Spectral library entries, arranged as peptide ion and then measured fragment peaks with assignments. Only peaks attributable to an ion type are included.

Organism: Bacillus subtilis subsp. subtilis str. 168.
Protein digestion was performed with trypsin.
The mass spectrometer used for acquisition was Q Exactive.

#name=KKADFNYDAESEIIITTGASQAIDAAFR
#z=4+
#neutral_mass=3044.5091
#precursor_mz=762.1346
Mass | norm. int. | assignment
---: | ---: | ---:
101.071 | 141 | immonium Q
102.056 | 67 | immonium E
120.081 | 260 | immonium F
129.066 | 52 | internal-GA
129.102 | 165 | b2 2+
136.076 | 322 | immonium Y
157.134 | 100 | internal-AI-CO
158.093 | 56 | y1-NH3
159.077 | 107 | internal-TG
175.120 | 195 | y1
185.128 | 70 | internal-AI
187.072 | 75 | internal-AD
198.088 | 57 | internal-SQ-H2O
199.181 | 145 | internal-II-CO
201.088 | 78 | internal-AE
201.124 | 54 | internal-ID-CO
215.140 | 63 | internal-IT
216.099 | 210 | internal-SQ
217.082 | 91 | internal-ES
227.176 | 83 | internal-II
229.119 | 64 | internal-ID
258.110 | 66 | internal-DAA
287.136 | 61 | internal-ASQ
305.161 | 61 | y2-NH3
322.189 | 125 | y2
330.166 | 120 | internal-SEI
393.227 | 121 | y3
437.233 | 70 | y8-H2O 2+
443.258 | 81 | b4
464.263 | 567 | y4
579.290 | 999 | y5
690.807 | 84 | b12-H2O 2+
692.376 | 698 | y6
804.396 | 67 | b14-NH3 2+
874.450 | 67 | y8-NH3
891.468 | 215 | y8
978.498 | 263 | y9
982.470 | 114 | b8
1053.507 | 59 | b9
1106.553 | 88 | y11
1182.550 | 61 | b10
1398.630 | 250 | b12
1511.706 | 658 | b13
1624.790 | 420 | b14
1737.868 | 261 | b15
1978.948 | 75 | b18-H2O
Conf.: 0.99

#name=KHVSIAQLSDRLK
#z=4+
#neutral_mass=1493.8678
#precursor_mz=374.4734
Mass | norm. int. | assignment
---: | ---: | ---:
101.072 | 104 | immonium Q
110.072 | 162 | immonium H
129.103 | 306 | y1-H2O
130.087 | 184 | y1-NH3
147.113 | 340 | y1
173.129 | 264 | internal-SI-CO
200.104 | 356 | internal-AQ
201.124 | 311 | internal-SI
218.121 | 272 | b4-NH3 2+
237.135 | 67 | internal-HV
249.135 | 334 | b2-NH3
266.162 | 132 | b2
324.168 | 60 | internal-HVS
348.204 | 107 | b3-NH3
365.230 | 68 | b3
416.298 | 176 | y3
421.250 | 244 | y7-H2O 2+
434.254 | 93 | b4-H2O
435.237 | 816 | b4-NH3
452.264 | 178 | b4
531.325 | 212 | y4
600.345 | 70 | y5-H2O
601.338 | 80 | y5-NH3
618.359 | 999 | y5
731.441 | 639 | y6
842.476 | 786 | y7-NH3
930.541 | 201 | y8
Conf.: 0.99

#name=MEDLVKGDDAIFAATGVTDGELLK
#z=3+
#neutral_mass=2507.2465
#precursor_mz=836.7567
Mass | norm. int. | assignment
---: | ---: | ---:
120.082 | 999 | immonium F
129.103 | 60 | y1-H2O
219.114 | 62 | internal-FA
260.198 | 24 | y2
261.161 | 34 | internal-IF
373.284 | 39 | y3
376.120 | 29 | b3
559.348 | 41 | y5
674.372 | 33 | y6
775.420 | 60 | y7
874.494 | 136 | y8
931.513 | 161 | y9
1032.566 | 97 | y10
1074.487 | 109 | b10
1103.596 | 82 | y11
1187.570 | 145 | b11
Conf.: 0.99